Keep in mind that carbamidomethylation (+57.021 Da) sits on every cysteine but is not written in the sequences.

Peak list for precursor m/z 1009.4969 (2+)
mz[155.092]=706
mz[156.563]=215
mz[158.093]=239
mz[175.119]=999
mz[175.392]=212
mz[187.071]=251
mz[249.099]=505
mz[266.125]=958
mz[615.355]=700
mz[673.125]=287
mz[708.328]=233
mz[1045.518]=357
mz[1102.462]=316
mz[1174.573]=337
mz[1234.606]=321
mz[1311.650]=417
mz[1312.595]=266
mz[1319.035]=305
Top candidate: HQAAGELHESIDDAQGAIR, probability 90%
Mods: none
Theoretical neutral mass: 2016.9613 Da
Intensity explained: 62%
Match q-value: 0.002
Species: Chlamydomonas reinhardtii
Observed mass: 2016.979 Da
Order not shown by the fragments: H1-Q2, A3-L7, S10-D13, A14-I18
Explained peaks: y1 (175.119), y6 (615.355), y10 (1045.518), y11 (1174.573), y12 (1311.650), b2 (266.125), y1-NH3 (158.093), b2-NH3 (249.099), internal GE (187.071)

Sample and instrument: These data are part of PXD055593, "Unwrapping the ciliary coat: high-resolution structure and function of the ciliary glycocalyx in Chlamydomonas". Source organism: Chlamydomonas reinhardtii. The sample: strain: M32; genotype: wild type; material: isolated cilia. Digestion protease: trypsin. The spectra come from Q Exactive HF, and fragmentation was by HCD.